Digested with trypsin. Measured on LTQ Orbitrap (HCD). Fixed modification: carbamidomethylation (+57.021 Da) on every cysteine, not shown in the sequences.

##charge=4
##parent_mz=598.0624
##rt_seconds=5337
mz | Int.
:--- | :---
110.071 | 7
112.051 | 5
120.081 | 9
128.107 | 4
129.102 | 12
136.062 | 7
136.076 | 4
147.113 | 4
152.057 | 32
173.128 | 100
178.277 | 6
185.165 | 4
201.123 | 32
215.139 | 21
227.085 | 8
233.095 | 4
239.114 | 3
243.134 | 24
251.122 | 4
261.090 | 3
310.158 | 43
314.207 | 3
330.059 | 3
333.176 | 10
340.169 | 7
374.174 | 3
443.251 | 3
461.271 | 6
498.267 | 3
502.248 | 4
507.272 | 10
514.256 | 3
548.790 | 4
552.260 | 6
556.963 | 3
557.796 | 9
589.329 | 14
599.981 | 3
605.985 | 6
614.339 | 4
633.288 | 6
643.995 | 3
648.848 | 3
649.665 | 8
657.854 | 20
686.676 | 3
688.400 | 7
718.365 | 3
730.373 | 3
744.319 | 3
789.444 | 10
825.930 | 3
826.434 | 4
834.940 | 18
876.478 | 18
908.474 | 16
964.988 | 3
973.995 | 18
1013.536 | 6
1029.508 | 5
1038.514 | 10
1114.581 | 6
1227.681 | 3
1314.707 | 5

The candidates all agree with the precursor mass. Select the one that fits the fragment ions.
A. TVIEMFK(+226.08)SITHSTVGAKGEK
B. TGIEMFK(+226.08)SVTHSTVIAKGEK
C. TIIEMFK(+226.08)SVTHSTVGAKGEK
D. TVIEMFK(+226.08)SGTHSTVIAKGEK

Answer: A, TVIEMFK(+226.08)SITHSTVGAKGEK. Count of matched b and y ions: 26 for A, 4 for B, 13 for C and 19 for D.

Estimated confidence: very likely, 90%
Peak assignments: 110.071 imm H | 120.081 imm F | 129.102 y1-H2O | 147.113 y1 | 173.128 a2 | 201.123 b2 | 215.139 internal IT | 233.095 internal EM-CO | 239.114 internal TH | 243.134 internal IE | 261.090 internal EM | 314.207 b3 | 333.176 y3 | 374.174 internal IEM | 443.251 b4 | 461.271 y4 | 498.267 y10-H2O(2+) | 502.248 internal FK(+226.08) | 507.272 y10(2+) | 548.790 y11-H2O(2+) | 556.963 y14(3+) | 557.796 y11(2+) | 589.329 y6 | 605.985 y15(3+) | 614.339 y12(2+) | 633.288 internal MFK(+226.08) | 648.848 y13-H2O(2+) | 649.665 y16(3+) | 657.854 y13(2+) | 688.400 y7 | 730.373 y18(3+) | 789.444 y8 | 825.930 y14-H2O(2+) | 826.434 y14-NH3(2+) | 834.940 y14(2+) | 876.478 y9 | 908.474 y15(2+) | 964.988 b16(2+) | 973.995 y16(2+) | 1013.536 y10 | 1029.508 y17-H2O(2+) | 1038.514 y17(2+) | 1114.581 y11 | 1314.707 y13